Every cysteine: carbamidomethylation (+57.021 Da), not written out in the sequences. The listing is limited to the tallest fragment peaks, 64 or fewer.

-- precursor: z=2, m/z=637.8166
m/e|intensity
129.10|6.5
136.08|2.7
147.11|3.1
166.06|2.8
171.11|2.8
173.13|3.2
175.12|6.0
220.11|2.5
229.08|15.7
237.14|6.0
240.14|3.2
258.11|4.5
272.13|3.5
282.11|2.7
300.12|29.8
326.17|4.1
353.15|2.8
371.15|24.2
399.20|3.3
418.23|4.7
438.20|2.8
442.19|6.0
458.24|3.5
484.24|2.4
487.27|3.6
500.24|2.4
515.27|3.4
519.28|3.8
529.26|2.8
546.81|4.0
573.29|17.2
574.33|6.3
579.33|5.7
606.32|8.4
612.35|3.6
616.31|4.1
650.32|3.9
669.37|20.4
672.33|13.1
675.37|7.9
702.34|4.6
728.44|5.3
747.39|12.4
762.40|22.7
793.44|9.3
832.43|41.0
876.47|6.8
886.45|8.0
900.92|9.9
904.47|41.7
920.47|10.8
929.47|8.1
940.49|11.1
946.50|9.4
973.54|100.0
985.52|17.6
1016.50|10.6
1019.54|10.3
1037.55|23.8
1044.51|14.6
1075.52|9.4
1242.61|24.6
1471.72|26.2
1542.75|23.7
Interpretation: [+27.9949]-EAAAAASTGVEAAK
ID confidence: 90%
Modifications: formylation on the N-terminus
Molecular formula: C52H87N15O22
Precursor error: +2.9 ppm
Matched intensity: 25%
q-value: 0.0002
Protein: Uncharacterized protein (CHLRE_24g755497v5, A0A2K3CN34)
Neutral mass: 1273.619 Da
Marked peaks: 147.11 is y1, 418.23 is y4, 675.37 is y7, 762.40 is y8, 904.47 is y10, 229.08 is b2, 300.12 is b3, 371.15 is b4, 442.19 is b5, 129.10 is y1-H2O, 886.45 is y10-H2O, 515.27 is y12-NH3++, 282.11 is b3-H2O, 353.15 is b4-H2O, 272.13 is a3

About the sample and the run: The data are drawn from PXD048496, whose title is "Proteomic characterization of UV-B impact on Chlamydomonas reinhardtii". Source species: Chlamydomonas reinhardtii. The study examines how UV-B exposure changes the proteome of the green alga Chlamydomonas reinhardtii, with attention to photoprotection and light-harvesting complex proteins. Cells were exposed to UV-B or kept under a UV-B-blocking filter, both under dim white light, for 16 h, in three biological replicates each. Conditions of this sample: material: cells, membrane-enriched pellet; treatment: control (UV-B blocked); time: 16 h; medium: High Salt Medium. Digestion enzyme: trypsin. Recorded on Q Exactive HF.